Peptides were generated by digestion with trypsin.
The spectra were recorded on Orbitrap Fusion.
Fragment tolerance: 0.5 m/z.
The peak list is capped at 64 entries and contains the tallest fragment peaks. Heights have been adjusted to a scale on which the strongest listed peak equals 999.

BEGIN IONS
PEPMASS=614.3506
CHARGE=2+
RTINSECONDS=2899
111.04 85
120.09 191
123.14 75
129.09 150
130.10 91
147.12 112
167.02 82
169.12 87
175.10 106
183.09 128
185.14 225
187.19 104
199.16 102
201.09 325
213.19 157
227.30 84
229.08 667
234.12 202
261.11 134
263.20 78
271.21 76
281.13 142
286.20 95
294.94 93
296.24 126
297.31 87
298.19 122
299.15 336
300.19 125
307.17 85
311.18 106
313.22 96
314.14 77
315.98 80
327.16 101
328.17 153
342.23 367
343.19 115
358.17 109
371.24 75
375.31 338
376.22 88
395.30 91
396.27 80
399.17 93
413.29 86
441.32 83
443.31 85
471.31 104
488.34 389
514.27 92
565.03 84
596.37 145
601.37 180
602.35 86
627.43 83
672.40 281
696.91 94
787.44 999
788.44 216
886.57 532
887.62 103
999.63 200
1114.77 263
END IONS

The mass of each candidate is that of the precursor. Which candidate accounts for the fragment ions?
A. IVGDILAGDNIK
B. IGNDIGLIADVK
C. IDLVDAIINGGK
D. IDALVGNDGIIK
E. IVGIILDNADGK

IDLVDAIINGGK (C). Per candidate, the matched b and y ions number 3 for A, 3 for B, 15 for C, 6 for D and 3 for E.

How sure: 0.99
Fragment matches: 129.09: y1-H2O, 147.12: y1, 201.09: a2, 229.08: b2, 261.11: y3, 342.23: b3, 358.17: y4-NH3, 375.31: y4, 376.22: y4 iso1, 413.29: a4, 441.32: b4, 471.31: y5-NH3, 488.34: y5, 601.37: y6, 602.35: y6 iso1, 627.43: b6, 672.40: y7, 787.44: y8, 788.44: y8 iso1, 886.57: y9, 887.62: y9 iso1, 999.63: y10, 1114.77: y11